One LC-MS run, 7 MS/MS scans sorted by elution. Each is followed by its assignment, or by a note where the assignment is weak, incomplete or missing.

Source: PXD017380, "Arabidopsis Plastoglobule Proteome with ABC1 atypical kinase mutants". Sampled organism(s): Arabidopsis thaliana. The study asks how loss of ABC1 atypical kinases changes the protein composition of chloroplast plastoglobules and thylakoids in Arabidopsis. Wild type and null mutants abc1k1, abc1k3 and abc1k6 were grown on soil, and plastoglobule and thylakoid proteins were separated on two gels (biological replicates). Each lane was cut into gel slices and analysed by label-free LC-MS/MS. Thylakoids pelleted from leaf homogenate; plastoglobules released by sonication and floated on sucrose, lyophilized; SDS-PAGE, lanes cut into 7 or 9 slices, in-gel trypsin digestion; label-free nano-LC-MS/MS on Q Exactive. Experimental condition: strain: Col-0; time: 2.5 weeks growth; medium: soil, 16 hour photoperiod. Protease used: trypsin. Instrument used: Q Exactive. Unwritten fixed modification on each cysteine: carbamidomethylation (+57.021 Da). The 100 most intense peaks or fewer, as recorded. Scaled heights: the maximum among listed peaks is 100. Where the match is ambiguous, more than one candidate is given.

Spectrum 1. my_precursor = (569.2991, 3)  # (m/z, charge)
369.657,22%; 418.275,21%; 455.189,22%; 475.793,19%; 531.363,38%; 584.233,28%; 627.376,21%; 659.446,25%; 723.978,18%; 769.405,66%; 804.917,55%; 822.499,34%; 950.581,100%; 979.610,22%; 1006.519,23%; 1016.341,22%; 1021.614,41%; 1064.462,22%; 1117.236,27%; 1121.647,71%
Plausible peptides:
1. PADGNETAGAYKIAVTK | 99%
Explained intensity: 59%
Backbone bonds with an ion: 9 of 16
Order taken from the database: D3-N5, G9-A10, K12-I13, A14-K17
Annotated peaks:
418.275,y4
455.189,b5
475.793,y9^2+
584.233,b6
659.446,y6
769.405,y15^2+
804.917,y16^2+
822.499,y7
950.581,y9
1021.614,y10

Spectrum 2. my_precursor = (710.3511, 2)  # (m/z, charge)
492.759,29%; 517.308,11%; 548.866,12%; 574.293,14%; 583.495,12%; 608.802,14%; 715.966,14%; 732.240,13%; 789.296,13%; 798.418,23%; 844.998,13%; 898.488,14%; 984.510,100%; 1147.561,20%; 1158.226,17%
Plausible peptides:
1. ANSYSVH(ox)GAALGEK | 35%
Annotated peaks:
492.759,y10^2+
517.308,y5
574.293,y11^2+
608.802,y12-H2O^2+
798.418,y8
984.510,y10
1147.561,y11

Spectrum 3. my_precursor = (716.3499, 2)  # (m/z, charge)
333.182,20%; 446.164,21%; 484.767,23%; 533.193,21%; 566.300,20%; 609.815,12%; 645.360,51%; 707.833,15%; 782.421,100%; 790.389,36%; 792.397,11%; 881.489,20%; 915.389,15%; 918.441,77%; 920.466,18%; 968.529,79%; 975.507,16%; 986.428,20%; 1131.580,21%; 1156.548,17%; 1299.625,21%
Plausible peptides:
1. (fo)-ANSYSVHGAALGEK | 80%
2. ANS(fo)YSVHGAALGEK | 5%
Annotated peaks for the leading candidate:
333.182,y3
446.164,b4-H2O
484.767,y10^2+
533.193,b5-H2O
566.300,y11^2+
609.815,y12^2+
645.360,y7
707.833,precursor-NH3^2+
782.421,y8
881.489,y9
915.389,b9
968.529,y10
986.428,b10
1131.580,y11
1156.548,b12

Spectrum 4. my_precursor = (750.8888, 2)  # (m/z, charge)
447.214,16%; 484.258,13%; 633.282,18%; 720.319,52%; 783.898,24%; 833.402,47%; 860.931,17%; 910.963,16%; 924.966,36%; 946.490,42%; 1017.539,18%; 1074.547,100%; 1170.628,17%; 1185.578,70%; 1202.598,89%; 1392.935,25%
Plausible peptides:
1. GAAVQGAILSGEGNEK | 99%
Explained intensity: 78%
Backbone bonds with an ion: 8 of 15
Specificity: one end was not made by the enzyme
Order taken from the database: G1-V4, G11-E12, G13-K16
Annotated peaks:
447.214,y4
484.258,b6
633.282,y6
720.319,y7
833.402,y8
946.490,y9
1017.539,y10
1074.547,y11
1185.578,y12-NH3
1202.598,y12

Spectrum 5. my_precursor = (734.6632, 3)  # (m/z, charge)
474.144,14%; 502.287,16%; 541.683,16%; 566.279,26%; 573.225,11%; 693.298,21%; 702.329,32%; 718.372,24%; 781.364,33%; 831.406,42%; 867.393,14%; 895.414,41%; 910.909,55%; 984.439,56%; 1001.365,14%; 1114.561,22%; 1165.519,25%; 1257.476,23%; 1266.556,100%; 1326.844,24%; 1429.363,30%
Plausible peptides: no peptide assigned

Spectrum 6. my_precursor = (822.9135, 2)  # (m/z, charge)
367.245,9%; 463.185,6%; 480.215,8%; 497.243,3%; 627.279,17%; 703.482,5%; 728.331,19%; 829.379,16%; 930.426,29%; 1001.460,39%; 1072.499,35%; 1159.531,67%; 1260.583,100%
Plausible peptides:
1. GITITSAATTTFW(diox)DK | 85%
Explained intensity: 95%
Backbone bonds with an ion: 9 of 14
Order taken from the database: G1-I4, W13-K15
Annotated peaks:
463.185,y3-NH3
480.215,y3
627.279,y4
728.331,y5
829.379,y6
930.426,y7
1001.460,y8
1072.499,y9
1159.531,y10
1260.583,y11

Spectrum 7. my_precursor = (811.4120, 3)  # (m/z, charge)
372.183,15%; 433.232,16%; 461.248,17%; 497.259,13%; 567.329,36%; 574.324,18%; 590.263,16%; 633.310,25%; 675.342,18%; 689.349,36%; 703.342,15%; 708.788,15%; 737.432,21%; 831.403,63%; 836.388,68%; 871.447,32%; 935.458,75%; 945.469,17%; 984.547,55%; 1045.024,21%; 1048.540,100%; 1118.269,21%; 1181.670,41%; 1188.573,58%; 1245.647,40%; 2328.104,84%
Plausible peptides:
1. AAGATW(diox)IQLDEPVLVM(ox)DLEGQK | 40%
Annotated peaks:
574.324,y5
590.263,b6
689.349,y6
703.342,b7
831.403,b8
836.388,y7
935.458,y8
984.547,y9-CH4SO
1048.540,y9
1188.573,b11